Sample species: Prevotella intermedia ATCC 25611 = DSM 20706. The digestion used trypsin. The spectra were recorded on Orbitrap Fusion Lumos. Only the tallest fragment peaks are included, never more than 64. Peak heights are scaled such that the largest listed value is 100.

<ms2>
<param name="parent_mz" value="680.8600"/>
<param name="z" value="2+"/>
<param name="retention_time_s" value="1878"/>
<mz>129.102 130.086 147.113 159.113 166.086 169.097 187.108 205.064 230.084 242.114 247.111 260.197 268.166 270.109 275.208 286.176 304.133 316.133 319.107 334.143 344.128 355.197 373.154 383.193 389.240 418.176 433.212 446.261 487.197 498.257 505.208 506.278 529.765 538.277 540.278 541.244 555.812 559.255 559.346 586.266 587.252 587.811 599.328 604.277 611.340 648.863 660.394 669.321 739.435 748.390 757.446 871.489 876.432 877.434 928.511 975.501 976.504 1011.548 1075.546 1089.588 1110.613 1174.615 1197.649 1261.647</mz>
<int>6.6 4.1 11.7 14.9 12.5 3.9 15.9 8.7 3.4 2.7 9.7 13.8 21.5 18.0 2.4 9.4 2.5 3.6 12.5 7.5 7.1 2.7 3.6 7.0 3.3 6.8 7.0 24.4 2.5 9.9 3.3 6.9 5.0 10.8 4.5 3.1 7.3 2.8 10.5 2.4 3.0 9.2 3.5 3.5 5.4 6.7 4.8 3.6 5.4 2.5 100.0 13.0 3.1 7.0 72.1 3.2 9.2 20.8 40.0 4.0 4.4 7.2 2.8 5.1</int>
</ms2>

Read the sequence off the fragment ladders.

In neutral form, the 2+ precursor at m/z 680.8600 has a mass of 1359.705 Da.

y ladder from the C-terminus, baseline water + proton = 19.018:
y1 147.113: +128.095 = K
y2 260.197: +113.084 = L/I
y3 389.240: +129.043 = E
y4 446.261: +57.021 = G
y5 559.346: +113.085 = L/I
y6 660.394: +101.048 = T
y7 757.446: +97.052 = P
y8 871.489: +114.043 = N
y9 928.511: +57.022 = G
y10 1075.546: +147.035 = M(+15.99)
y11 1174.615: +99.069 = V
y12 1261.647: +87.032 = S
Subtract the last y ion from the whole peptide (MH+): 99.07 = V

b series | from N-terminus | start H+ (1.007):
b2 187.108: +186.101 = a gap that could be S + V
b3 286.176: +99.068 = V
b4 433.212: +147.036 = M(+15.99)
b6 604.277: +171.065 = a gap that could be G + N

The peptide comes out as VSVM[+15.9949]GNPTLGEIK, calculated mass 1359.707 Da. These steps cannot tell L from I.

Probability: 0.99
Ion assignments: y1-H2O = 129.102 | y1-NH3 = 130.086 | y1 = 147.113 | a2 = 159.113 | b2-H2O = 169.097 | b2 = 187.108 | internal M[+15.9949]G = 205.064 | internal VM[+15.9949] = 247.111 | y2 = 260.197 | b3-H2O = 268.166 | b3 = 286.176 | internal VM[+15.9949]G = 304.133 | internal SVM[+15.9949]-H2O = 316.133 | internal M[+15.9949]GN = 319.107 | internal SVM[+15.9949] = 334.143 | y3 = 389.240 | internal VM[+15.9949]GN = 418.176 | b4 = 433.212 | y4 = 446.261 | internal PTLGE = 498.257 | y10-CH4SO++ = 506.278 | y10-NH3++ = 529.765 | y10++ = 538.277 | b6-CH4SO = 540.278 | y11-CH4SO++ = 555.812 | y5 = 559.346 | b6-H2O = 586.266 | b6-NH3 = 587.252 | y11++ = 587.811 | b6 = 604.277 | internal PTLGEI = 611.340 | prec-CH4SO++ = 648.863 | y6 = 660.394 | y7-H2O = 739.435 | y7 = 757.446 | y8 = 871.489 | y9 = 928.511 | y10-CH4SO = 1011.548 | y10 = 1075.546 | y11-CH4SO = 1110.613 | y11 = 1174.615 | y12-CH4SO = 1197.649 | y12 = 1261.647